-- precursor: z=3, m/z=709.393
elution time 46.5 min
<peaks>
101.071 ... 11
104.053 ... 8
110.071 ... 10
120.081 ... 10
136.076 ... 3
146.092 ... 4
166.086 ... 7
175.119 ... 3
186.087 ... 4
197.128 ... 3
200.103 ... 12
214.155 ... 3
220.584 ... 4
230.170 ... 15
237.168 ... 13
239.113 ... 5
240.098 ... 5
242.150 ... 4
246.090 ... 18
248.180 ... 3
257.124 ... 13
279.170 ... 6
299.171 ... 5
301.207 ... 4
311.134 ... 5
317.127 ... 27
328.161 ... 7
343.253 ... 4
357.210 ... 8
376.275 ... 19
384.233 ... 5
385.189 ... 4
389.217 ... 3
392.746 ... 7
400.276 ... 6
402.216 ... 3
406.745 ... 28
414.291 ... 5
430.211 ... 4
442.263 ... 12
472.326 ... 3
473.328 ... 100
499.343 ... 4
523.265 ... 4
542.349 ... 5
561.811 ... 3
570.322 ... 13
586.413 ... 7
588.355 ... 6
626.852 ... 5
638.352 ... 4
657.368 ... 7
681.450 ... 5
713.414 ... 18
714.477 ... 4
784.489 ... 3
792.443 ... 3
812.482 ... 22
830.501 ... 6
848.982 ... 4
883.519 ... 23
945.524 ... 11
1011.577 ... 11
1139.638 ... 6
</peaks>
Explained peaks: 101.071 = imm(Q), 104.053 = imm(M), 110.071 = imm(H), 120.081 = imm(F), 230.170 = whole tag, 237.168 = y2^2, 242.150 = int(GAL), 246.090 = b2, 257.124 = int(QGA), 299.171 = int(NAI), 317.127 = b3, 376.275 = y1, 402.216 = a4, 430.211 = b4, 473.328 = y2, 586.413 = y3, 626.852 = y10^2, 714.477 = y5, 792.443 = y13^2, 848.982 = y14^2
Candidate peptides:
  MNAILFLAHTDGQGALPK(tmt) (prob. 0.99)
Molecular formula: C93[13C]4H157N24[15N]O26S; Calculated monoisotopic mass: 2125.1557 Da; Matched intensity: 47%; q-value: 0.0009; Order taken from the database: M1-N2, F6-A8, H9-Q13, G14-A15

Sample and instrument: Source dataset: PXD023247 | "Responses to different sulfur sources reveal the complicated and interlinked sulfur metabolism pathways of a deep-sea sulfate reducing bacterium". Sample origin: Oceanidesulfovibrio marinus. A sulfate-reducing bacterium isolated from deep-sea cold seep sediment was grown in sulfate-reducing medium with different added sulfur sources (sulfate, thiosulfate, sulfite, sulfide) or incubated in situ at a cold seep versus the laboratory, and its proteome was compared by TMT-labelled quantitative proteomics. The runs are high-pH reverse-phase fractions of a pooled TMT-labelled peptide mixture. Proteins were proteolysed with trypsin. Instrument used: Q Exactive Plus. Fragmentation used: HCD.